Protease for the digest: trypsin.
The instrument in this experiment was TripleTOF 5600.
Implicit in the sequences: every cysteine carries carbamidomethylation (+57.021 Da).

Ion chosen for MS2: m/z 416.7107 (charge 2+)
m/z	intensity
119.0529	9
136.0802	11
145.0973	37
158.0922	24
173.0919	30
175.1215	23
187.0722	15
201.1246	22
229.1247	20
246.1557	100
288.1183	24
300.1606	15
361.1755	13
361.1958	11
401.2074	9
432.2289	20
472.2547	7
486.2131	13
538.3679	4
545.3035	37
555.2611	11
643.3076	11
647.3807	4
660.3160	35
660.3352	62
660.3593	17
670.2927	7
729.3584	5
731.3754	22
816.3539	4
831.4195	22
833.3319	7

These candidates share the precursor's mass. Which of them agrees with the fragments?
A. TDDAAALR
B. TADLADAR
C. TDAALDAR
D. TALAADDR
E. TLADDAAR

Answer: B

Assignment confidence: near certain, 99%
Fragment assignments:
145.10 → a2+
158.09 → y1-NH3+
173.09 → b2+
175.12 → y1+
187.07 → internal AD
246.16 → y2+
288.12 → b3+
401.21 → b4+
545.30 → y5+
643.31 → y6-NH3+
660.34 → y6+
731.38 → y7+